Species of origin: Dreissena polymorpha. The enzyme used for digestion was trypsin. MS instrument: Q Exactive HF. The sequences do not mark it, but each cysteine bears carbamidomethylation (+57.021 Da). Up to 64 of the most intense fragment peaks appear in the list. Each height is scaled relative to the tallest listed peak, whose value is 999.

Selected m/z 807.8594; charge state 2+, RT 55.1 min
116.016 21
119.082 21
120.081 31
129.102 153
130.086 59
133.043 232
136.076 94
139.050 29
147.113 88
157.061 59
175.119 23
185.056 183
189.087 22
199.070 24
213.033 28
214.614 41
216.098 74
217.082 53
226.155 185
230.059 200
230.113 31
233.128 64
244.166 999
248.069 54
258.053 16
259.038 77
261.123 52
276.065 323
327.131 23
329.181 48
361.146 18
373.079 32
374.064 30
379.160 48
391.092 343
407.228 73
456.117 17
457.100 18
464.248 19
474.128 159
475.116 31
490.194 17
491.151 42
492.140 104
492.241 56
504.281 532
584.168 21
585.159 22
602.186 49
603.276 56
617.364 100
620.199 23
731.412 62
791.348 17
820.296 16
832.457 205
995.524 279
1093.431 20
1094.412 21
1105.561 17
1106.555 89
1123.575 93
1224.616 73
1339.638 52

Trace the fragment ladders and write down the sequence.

Precursor: m/z 807.8594; charge: 2+; neutral mass: 1613.704 Da.

y series (read from the C-terminus; start 19.018, water plus a proton):
y1 147.113: +128.095 = K
y2 244.166: +97.053 = P
y3 407.228: +163.062 = Y
y4 504.281: +97.053 = P
y5 617.364: +113.083 = L/I
y6 731.412: +114.048 = N
y7 832.457: +101.045 = T
y8 995.524: +163.067 = Y
y9 1123.575: +128.051 = Q
y10 1224.616: +101.041 = T
From the last y ion up to MH+: 390.10 = a gap, not read here

b series, N-terminal end first, starting from the mass of a proton (1.007):
b2 276.065: +275.058 = possibly C(+57.02) + D
b3 391.092: +115.027 = D
b4 492.140: +101.048 = T
b5 620.199: +128.059 = Q

The steps fix <275.058>DTQYTNLPYPK, where a mass stands for residues that they leave open. Any L could be I.

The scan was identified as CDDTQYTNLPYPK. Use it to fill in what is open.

Gap 275.058 -> C[+57.0215]D (275.058)
Whole peptide: calculated 1613.703 Da, measured 1613.704.

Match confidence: 99%
Matched peaks: 244.166 [y2] | 504.281 [y4] | 391.092 [b3] | 276.065 [b2] | 995.524 [y8] | 133.043 [a1] | 832.457 [y7] | 226.155 [y2-H2O] | 474.128 [b4-H2O] | 129.102 [y1-H2O] | 492.140 [b4] | 617.364 [y5] | 136.076 [imm(Y)] | 1123.575 [y9] | 1106.555 [y9-NH3] | 147.113 [y1] | 216.098 [int. TN] | 1224.616 [y10] | 407.228 [y3] | 233.128 [int. PY-CO] | 731.412 [y6] | 130.086 [y1-NH3] | 248.069 [a2] | 217.082 [int. DT] | 261.123 [int. PY] | 602.186 [b5-H2O] | 329.181 [int. TNL] | 379.160 [int. YTN] | 373.079 [b3-H2O] | 230.113 [int. TQ] | 199.070 [int. DT-H2O] | 620.199 [b5] | 189.087 [int. DT-CO] | 1094.412 [b9-NH3] | 1093.431 [b9-H2O] | 1105.561 [y9-H2O] | 258.053 [b2-H2O]